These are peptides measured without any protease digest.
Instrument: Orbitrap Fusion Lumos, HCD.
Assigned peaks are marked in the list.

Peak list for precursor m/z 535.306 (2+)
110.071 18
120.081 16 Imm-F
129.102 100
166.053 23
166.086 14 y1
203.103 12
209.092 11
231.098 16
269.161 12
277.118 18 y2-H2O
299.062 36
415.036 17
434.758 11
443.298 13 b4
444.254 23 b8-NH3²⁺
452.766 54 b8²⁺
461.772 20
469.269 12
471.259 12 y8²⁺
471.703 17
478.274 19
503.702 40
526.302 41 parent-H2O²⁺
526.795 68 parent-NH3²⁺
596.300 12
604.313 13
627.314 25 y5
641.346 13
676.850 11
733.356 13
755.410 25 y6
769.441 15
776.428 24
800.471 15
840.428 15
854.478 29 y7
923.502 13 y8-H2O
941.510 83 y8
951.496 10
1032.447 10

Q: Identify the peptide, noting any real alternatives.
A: KSVKKGFEF
Posterior probability: 0.99
Could also be: none found